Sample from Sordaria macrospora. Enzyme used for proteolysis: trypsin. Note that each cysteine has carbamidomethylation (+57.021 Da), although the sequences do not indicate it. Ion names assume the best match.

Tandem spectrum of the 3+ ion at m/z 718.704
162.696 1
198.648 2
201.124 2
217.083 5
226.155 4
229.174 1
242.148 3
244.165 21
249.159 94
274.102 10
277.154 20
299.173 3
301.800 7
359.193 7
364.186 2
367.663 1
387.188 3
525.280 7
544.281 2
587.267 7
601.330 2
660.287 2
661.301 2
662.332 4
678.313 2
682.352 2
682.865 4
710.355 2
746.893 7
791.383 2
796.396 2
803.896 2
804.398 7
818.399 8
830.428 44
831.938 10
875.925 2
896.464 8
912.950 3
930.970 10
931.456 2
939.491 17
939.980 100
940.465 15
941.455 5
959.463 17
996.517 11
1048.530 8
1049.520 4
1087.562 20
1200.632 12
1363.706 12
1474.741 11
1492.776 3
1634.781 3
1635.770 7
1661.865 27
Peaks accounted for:
244.165	y2
525.280	y5
662.332	y6
830.428	y8
959.463	y9
1087.562	y10
544.281	y10++
1200.632	y11
1363.706	y12
682.352	y12++
1661.865	y15
939.491	y17++
277.154	b2
364.186	b3
791.383	b7
1492.776	b13
746.893	b13++
226.155	y2-H2O
941.455	y9-H2O
930.970	y17-NH3++
1049.520	b9-H2O
1474.741	b13-H2O
249.159	a2
201.124	internal-IS
217.083	internal-SE
242.148	internal-IQ
274.102	internal-SEG
387.188	internal-ISEG
587.267	internal-PAHSGH
Rank 1: YISEGIQYLKEPAHSGHPK
Assignment confidence: 0.99
Competing matches: -
PTMs: none
Share of listed intensity explained: 63%
Bonds covered: 11 of 18
Protein's organism: Sordaria macrospora
Measured neutral mass: 2153.090 Da
Order not fixed by the main ion series: Y1-I2, G5-Q7, P12-A13, S15-H17, P18-K19